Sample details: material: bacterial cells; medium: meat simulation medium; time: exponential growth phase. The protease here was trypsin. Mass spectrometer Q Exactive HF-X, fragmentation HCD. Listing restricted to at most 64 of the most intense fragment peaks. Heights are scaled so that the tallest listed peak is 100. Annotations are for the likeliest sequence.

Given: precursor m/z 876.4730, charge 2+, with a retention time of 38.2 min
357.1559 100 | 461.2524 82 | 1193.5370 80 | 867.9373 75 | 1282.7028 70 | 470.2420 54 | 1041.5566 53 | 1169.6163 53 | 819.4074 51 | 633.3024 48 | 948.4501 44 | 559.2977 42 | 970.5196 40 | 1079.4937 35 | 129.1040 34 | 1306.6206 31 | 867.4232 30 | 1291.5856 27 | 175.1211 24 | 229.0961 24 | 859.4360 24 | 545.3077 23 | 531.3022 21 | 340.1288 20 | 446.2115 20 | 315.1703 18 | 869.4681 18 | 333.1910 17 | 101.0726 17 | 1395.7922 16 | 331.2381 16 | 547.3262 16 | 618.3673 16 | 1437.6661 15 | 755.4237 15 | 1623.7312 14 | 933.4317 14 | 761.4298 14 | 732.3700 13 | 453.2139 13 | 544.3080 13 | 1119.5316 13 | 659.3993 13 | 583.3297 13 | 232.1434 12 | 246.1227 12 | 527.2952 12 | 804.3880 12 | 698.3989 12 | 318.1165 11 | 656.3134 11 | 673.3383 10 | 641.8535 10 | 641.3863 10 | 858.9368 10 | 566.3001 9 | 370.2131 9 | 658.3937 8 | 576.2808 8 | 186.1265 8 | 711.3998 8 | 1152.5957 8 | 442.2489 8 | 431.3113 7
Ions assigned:
| m/z | ion |
|---|---|
| 175.1211 | y1 |
| 232.1434 | y2 |
| 333.1910 | y3 |
| 547.3262 | y5 |
| 618.3673 | y6 |
| 755.4237 | y7 |
| 869.4681 | y8 |
| 970.5196 | y9 |
| 1041.5566 | y10 |
| 1169.6163 | y11 |
| 1282.7028 | y12 |
| 641.8535 | y12++ |
| 1395.7922 | y13 |
| 698.3989 | y13++ |
| 229.0961 | b2 |
| 357.1559 | b3 |
| 470.2420 | b4 |
| 583.3297 | b5 |
| 1152.5957 | y11-NH3 |
| 340.1288 | b3-NH3 |
| 453.2139 | b4-NH3 |
| 566.3001 | b5-NH3 |
| 442.2489 | a4 |
| 101.0726 | imm. Q |
Proposed peptide: NNQILQATNHATLTGR
Est. probability: 0.99
Precursor mass error: +13.7 ppm; Observed mass: 1750.931 Da; Order not fixed by the main ion series: T12-L13